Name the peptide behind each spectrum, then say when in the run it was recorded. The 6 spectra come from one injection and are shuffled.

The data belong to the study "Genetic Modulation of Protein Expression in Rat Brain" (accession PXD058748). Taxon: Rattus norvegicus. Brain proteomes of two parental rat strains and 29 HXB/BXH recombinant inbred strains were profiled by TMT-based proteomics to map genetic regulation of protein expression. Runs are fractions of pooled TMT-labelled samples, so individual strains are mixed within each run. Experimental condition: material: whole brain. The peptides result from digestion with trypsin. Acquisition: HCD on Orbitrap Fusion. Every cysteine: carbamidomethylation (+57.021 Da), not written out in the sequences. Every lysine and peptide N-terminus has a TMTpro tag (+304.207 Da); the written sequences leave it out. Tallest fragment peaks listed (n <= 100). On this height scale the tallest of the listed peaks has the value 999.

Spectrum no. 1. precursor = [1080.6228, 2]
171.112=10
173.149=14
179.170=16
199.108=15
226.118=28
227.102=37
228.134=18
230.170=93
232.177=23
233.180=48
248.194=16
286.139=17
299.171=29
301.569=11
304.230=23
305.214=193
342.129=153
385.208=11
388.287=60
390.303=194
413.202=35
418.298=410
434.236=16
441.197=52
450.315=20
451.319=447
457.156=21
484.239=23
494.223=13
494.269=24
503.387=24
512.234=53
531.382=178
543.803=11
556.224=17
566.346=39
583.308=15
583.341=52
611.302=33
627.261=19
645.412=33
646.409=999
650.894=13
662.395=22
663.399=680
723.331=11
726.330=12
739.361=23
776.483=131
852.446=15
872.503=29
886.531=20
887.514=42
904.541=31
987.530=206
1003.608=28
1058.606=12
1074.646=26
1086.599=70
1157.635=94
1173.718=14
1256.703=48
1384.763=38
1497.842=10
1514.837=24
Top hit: LLDPEDVAVQLPDK
P(correct): 0.99
Peak annotations: 171.112 VA internal, 199.108 PE-28 internal, 227.102 PE internal, 228.134 VQ internal, 286.139 DVA internal, 299.171 AVQ internal, 305.214 intact tag, 342.129 DPE internal, 385.208 DVAV internal, 390.303 a1, 418.298 b1, 441.197 PEDV internal, 451.319 y1, 457.156 DPED internal, 503.387 a2, 512.234 PEDVA internal, 531.382 b2, 566.346 y2, 611.302 PEDVAV internal, 646.409 b3, 663.399 y3, 776.483 y4, 872.503 b5, 886.531 y5-18, 887.514 y5-17, 904.541 y5, 987.530 b6, 1003.608 y6, 1058.606 a7, 1074.646 y7, 1086.599 b7, 1157.635 b8, 1173.718 y8, 1256.703 b9, 1384.763 b10, 1497.842 b11, 1514.837 y11
Retention time: 80.9 min

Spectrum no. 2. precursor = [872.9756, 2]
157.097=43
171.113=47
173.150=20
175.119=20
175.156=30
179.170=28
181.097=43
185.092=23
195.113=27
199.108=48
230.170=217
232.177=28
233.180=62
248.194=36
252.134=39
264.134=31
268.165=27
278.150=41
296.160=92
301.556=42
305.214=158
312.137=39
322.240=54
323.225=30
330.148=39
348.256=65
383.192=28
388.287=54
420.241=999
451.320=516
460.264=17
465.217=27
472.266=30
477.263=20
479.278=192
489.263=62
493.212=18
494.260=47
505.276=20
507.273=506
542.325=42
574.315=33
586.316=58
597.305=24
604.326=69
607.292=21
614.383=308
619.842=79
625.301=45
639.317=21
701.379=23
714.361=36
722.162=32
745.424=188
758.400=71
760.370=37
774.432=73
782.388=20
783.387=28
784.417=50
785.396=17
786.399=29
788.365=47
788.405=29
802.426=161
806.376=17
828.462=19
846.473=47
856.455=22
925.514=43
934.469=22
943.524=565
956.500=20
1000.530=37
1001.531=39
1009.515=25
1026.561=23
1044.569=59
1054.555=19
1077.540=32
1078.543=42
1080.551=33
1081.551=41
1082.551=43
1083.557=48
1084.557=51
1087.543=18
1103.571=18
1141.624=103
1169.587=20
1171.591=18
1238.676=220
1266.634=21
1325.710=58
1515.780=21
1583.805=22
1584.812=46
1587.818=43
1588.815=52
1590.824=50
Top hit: DSPPTPTMYK
P(correct): 0.99
Peak annotations: 157.097 SP-28 internal, 171.113 PT-28 internal, 181.097 PT-18 internal, 185.092 SP internal, 195.113 PP internal, 199.108 PT internal, 278.150 PPT-18 internal, 296.160 PPT internal, 305.214 intact tag, 312.137 PTM-18 internal, 330.148 PTM internal, 383.192 SPPT internal, 420.241 b1, 451.320 y1, 472.266 y5^2+, 479.278 a2, 489.263 b2-18, 493.212 PTMY internal, 494.260 PPTPT internal, 507.273 b2, 586.316 b3-18, 604.326 b3, 614.383 y2, 619.842 y8^2+, 625.301 PPTPTM internal, 701.379 b4, 745.424 y3, 774.432 a5, 784.417 b5-18, 802.426 b5, 828.462 y4-18, 846.473 y4, 925.514 y5-18, 943.524 y5, 1000.530 b7, 1001.531 b7 isotope, 1026.561 y6-18, 1044.569 y6, 1141.624 y7, 1238.676 y8, 1325.710 y9
Retention time: 39.6 min

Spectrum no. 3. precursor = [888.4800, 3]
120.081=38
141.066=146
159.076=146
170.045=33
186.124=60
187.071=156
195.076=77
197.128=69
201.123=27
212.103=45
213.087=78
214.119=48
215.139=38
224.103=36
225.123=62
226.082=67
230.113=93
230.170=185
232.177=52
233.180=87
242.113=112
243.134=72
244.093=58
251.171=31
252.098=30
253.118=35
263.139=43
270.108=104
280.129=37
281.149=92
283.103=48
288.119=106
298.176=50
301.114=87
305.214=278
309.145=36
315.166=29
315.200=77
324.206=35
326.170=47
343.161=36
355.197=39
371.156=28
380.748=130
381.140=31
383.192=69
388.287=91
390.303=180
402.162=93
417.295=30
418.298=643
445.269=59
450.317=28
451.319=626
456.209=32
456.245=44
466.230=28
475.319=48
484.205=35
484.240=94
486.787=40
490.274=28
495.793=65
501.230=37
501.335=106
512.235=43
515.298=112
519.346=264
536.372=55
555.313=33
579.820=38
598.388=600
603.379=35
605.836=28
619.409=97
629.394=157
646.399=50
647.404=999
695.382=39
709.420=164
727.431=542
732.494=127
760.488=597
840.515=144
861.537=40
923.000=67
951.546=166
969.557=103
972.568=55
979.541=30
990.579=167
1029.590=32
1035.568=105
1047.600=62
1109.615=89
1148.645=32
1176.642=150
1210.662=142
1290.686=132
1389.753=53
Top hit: LTQIETGENVTGM[Oxidation]ELEFK
P(correct): 0.90
Peak annotations: 120.081 imm. F, 141.066 TG-18 internal, 159.076 TG internal, 186.124 NV-28 internal, 187.071 GE internal, 201.123 VT internal, 212.103 TQ-18 internal, 214.119 NV internal, 215.139 IE-28 internal, 225.123 IE-18 internal, 226.082 EN-18 internal, 230.113 TQ internal, 243.134 IE internal, 244.093 EN internal, 270.108 ETG-18 internal, 283.103 GEN-18 internal, 288.119 ETG internal, 301.114 GEN internal, 305.214 intact tag, 315.166 NVT internal, 343.161 ENV internal, 390.303 a1, 402.162 TGEN internal, 418.298 b1, 451.319 y1, 501.335 b2-18, 519.346 b2, 598.388 y2, 619.409 a3, 629.394 b3-18, 647.404 b3, 709.420 y3-18, 727.431 y3, 732.494 a4, 760.488 b4, 840.515 y4, 951.546 y5-18, 969.557 y5, 972.568 b6-18, 990.579 b6, 1029.590 b7-18, 1047.600 b7, 1109.615 y7-64, 1148.645 a8, 1176.642 b8, 1210.662 y8-64, 1290.686 b9, 1389.753 b10
Retention time: 62.8 min

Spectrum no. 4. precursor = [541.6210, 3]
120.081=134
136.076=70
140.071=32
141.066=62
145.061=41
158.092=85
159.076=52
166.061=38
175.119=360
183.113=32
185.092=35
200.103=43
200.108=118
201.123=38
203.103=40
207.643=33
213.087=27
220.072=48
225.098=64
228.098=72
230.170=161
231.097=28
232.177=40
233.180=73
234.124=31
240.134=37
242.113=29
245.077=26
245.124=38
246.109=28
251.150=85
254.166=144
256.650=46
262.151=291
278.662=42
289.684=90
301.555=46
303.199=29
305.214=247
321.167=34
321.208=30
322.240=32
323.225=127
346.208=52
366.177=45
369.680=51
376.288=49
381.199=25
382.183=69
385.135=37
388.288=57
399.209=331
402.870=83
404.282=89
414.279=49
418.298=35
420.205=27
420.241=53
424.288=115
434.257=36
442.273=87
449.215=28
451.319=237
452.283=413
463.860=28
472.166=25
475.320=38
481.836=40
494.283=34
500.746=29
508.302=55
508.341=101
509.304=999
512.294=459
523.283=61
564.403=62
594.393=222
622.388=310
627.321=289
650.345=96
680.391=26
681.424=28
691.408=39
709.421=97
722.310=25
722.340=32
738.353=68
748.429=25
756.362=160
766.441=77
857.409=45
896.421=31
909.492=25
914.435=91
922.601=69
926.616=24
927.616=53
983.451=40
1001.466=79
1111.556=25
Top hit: FGLSGTEDIHSR
P(correct): 0.99
Peak annotations: 120.081 imm. F, 141.066 GT-18 internal, 145.061 SG internal, 158.092 y1-17, 159.076 GT internal, 175.119 y1, 183.113 LS-18 internal, 200.108 y3^2+, 201.123 LS internal, 203.103 TE-28 internal, 213.087 TE-18 internal, 225.098 HS internal, 228.098 SGT-18 internal, 231.097 TE internal, 245.077 ED internal, 245.124 y2-17, 246.109 SGT internal, 251.150 IH internal, 256.650 y4^2+, 262.151 y2, 305.214 intact tag, 366.177 DIH internal, 369.680 y6-18^2+, 381.199 y3-18, 382.183 y3-17, 399.209 y3, 420.205 y7-18^2+, 424.288 a1, 452.283 b1, 494.283 y4-18, 509.304 b2, 512.294 y4, 594.393 a3, 622.388 b3, 627.321 y5, 681.424 a4, 691.408 b4-18, 709.421 b4, 738.353 y6-18, 748.429 b5-18, 756.362 y6, 766.441 b5, 857.409 y7, 896.421 y8-18, 914.435 y8, 983.451 y9-18, 1001.466 y9, 1111.556 b8
Retention time: 32.7 min

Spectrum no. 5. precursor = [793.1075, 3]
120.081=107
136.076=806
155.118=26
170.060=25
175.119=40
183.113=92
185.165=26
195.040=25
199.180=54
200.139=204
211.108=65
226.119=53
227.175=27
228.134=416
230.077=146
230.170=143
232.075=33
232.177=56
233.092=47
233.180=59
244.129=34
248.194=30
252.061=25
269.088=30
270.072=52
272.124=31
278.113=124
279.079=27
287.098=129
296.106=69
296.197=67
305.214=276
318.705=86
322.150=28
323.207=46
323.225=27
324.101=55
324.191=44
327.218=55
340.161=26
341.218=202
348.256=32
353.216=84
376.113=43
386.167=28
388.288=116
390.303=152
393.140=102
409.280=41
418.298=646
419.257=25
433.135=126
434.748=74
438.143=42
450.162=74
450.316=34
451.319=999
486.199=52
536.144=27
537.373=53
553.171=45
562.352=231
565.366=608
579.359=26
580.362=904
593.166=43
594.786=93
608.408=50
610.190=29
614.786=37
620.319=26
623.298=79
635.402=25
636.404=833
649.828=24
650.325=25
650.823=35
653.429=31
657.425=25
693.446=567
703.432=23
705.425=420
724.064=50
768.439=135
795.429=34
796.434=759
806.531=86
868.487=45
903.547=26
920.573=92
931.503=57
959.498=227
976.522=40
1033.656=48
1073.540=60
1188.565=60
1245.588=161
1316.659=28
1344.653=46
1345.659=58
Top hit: LFACYNDGVINLLEK
P(correct): 0.99
Peak annotations: 120.081 imm. F, 136.076 imm. Y, 199.180 LL-28 internal, 200.139 IN-28 internal, 227.175 LL internal, 228.134 IN internal, 230.077 ND internal, 232.075 AC internal, 272.124 DGV internal, 278.113 YN internal, 287.098 NDG internal, 296.106 CY-28 internal, 305.214 intact tag, 324.101 CY internal, 341.218 INL internal, 386.167 NDGV internal, 390.303 a1, 393.140 YND internal, 418.298 b1, 438.143 CYN internal, 450.162 YNDG internal, 451.319 y1, 537.373 a2, 553.171 CYND internal, 562.352 y2-18, 565.366 b2, 580.362 y2, 608.408 a3, 636.404 b3, 693.446 y3, 768.439 a4, 796.434 b4, 806.531 y4, 903.547 y5-17, 920.573 y5, 931.503 a5, 959.498 b5, 1033.656 y6, 1073.540 b6, 1188.565 b7, 1245.588 b8, 1316.659 a9, 1344.653 b9, 1345.659 b9 isotope
Retention time: 84.9 min

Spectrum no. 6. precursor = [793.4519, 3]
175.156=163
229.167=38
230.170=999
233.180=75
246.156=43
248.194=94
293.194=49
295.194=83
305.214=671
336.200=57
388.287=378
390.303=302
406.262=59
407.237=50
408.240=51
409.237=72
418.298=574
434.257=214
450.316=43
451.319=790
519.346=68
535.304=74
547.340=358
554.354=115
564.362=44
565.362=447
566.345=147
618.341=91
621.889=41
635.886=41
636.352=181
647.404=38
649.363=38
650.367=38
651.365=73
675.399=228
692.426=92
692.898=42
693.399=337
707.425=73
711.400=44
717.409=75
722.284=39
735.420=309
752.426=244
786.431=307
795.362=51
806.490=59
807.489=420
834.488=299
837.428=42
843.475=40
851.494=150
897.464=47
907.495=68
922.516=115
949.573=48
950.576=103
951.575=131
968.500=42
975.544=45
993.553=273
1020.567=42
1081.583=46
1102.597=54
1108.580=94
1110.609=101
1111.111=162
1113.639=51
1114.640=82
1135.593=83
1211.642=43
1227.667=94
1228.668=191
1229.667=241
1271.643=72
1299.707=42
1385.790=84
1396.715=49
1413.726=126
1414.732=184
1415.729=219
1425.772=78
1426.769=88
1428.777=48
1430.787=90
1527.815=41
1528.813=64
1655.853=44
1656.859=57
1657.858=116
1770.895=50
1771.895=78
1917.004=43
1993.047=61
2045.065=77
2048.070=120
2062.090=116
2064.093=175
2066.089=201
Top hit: IEQKYDADLENK
P(correct): 0.99
Peak annotations: 305.214 intact tag, 390.303 a1, 418.298 b1, 451.319 y1, 519.346 a2, 547.340 b2, 554.354 b4^2+, 565.362 y2, 635.886 b5^2+, 647.404 a3, 675.399 b3, 693.399 b6^2+, 711.400 KYD internal, 786.431 b8^2+, 807.489 y4, 843.475 y9-18^2+, 907.495 b10^2+, 922.516 y5, 975.544 y6-18, 993.553 y6, 1108.580 y7, 1271.643 y8, 1385.790 b6
Retention time: 46.5 min